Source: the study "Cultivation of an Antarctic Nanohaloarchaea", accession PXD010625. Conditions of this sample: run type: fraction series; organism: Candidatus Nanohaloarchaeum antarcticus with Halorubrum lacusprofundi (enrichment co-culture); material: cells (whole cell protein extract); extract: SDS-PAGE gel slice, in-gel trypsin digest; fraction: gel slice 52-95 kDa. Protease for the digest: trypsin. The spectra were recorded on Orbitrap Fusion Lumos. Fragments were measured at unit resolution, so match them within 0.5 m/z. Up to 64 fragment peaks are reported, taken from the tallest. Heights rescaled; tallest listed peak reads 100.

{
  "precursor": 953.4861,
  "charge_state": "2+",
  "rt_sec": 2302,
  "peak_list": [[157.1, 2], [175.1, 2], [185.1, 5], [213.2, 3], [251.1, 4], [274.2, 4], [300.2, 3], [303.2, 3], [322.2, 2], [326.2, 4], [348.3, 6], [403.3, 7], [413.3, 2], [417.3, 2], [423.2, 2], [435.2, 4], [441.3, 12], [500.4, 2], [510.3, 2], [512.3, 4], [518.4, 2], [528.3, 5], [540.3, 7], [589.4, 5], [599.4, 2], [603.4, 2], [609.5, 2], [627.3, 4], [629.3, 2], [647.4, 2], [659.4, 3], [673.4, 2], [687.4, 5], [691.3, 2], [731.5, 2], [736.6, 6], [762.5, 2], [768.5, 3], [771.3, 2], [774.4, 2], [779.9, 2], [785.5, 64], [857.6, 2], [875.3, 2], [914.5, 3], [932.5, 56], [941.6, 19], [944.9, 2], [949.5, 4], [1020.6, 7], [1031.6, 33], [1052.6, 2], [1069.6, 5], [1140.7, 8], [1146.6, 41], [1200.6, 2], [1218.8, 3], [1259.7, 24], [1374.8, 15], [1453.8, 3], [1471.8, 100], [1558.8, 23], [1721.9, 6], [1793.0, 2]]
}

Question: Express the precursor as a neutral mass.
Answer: Neutral mass: 1904.958 Da; formula: (m/z − 1.00728) × 2.

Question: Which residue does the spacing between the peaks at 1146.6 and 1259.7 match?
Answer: Between the peaks lies a gap of 113.1, matching leucine or isoleucine (L/I), for which the residue mass is 113.1.

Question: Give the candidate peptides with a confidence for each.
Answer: IAYSPDLDVFPVADEVR, very high

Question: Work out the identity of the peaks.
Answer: y1 175.1 | b2 185.1 | y2 274.2 | b3 348.3 | y3 403.3 | b4-18 417.3 | b4 435.2 | y4 518.4 | y5 589.4 | b6-18 629.3 | b6 647.4 | y13(2+) 736.6 | y7-17 768.5 | y7 785.5 | y8-18 914.5 | y8 932.5 | y9 1031.6 | y10 1146.6 | b11-18 1200.6 | b11 1218.8 | y11 1259.7 | y12 1374.8 | y13-18 1453.8 | y13 1471.8 | y14 1558.8 | y15 1721.9